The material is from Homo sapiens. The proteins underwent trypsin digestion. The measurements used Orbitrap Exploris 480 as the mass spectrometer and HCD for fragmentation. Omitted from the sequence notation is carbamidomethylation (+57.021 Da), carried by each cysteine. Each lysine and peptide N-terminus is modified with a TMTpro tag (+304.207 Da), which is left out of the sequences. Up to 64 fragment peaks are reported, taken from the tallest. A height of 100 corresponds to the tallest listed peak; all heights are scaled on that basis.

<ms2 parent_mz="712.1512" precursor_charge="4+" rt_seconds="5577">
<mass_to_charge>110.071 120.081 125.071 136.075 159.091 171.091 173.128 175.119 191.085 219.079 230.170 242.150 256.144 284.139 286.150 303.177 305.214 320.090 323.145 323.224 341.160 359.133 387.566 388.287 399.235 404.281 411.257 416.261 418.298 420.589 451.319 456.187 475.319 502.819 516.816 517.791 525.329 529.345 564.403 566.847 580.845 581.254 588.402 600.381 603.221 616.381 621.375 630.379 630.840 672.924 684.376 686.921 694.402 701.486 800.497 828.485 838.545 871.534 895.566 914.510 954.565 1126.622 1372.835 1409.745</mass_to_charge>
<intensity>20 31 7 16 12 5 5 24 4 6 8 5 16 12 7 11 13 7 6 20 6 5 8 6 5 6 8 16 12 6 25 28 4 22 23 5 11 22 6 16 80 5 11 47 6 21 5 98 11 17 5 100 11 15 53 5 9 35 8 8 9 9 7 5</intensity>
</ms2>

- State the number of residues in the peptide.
  The peptide has 23 residues.

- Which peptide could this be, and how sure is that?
  IGLIHGHQVIPWGDM[Oxidation]ASLALLQR
How sure: confident

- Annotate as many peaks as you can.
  [(175.12, "y1"), (303.18, "y2"), (416.26, "y3"), (529.35, "y4"), (600.38, "y5"), (800.50, "y7"), (871.53, "y8"), (418.30, "b1"), (475.32, "b2"), (588.40, "b3"), (701.49, "b4"), (838.55, "b5"), (895.57, "b6"), (516.82, "b7 2+"), (580.85, "b8 2+"), (387.57, "b8 3+"), (630.38, "b9 2+"), (420.59, "b9 3+"), (1372.84, "b10"), (686.92, "b10 2+"), (828.49, "b12 2+"), (914.51, "b14 2+"), (286.15, "y2-NH3"), (399.24, "y3-NH3"), (954.57, "y9-CH4SO"), (1126.62, "y11-CH4SO"), (1409.75, "y13-CH4SO"), (621.38, "b9-H2O 2+"), (191.09, "internal M[Oxidation]A-CO"), (219.08, "internal M[Oxidation]A"), (242.15, "internal LQ"), (256.14, "internal PW-CO"), (284.14, "internal PW"), (320.09, "internal GDM[Oxidation]"), (323.15, "internal GHQ"), (341.16, "internal PWG"), (359.13, "internal WGD"), (456.19, "internal PWGD"), (603.22, "internal PWGDM[Oxidation]"), (110.07, "imm(H)"), (159.09, "imm(W)"), (305.21, "intact tag")]